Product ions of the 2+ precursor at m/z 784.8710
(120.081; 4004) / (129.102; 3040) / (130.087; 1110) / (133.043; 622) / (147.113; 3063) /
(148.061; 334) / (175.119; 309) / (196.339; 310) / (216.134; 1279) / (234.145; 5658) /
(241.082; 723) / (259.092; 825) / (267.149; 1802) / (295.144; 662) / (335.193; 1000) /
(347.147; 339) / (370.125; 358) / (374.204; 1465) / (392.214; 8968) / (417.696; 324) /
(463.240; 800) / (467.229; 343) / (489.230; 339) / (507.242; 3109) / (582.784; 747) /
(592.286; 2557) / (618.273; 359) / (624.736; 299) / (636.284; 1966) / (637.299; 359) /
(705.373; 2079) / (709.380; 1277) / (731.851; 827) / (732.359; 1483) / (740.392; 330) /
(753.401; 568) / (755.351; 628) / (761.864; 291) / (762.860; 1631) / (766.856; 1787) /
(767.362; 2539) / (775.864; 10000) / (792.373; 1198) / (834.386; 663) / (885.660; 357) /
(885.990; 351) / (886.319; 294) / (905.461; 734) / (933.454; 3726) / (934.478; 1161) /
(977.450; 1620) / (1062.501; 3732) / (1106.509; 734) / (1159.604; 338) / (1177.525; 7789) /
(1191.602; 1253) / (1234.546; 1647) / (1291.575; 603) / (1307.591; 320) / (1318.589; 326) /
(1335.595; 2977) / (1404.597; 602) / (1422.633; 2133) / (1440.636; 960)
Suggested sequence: none found
Neutral mass: 1567.727 Da

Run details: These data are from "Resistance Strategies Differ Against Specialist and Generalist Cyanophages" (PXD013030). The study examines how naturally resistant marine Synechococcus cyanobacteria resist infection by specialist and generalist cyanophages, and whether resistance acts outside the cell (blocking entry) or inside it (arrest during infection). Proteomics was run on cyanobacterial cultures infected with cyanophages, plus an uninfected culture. The sample: organism: Synechococcus; treatment: cyanophage infection. The protease used was trypsin. For these measurements the instrument was Q Exactive and fragmentation was done by HCD.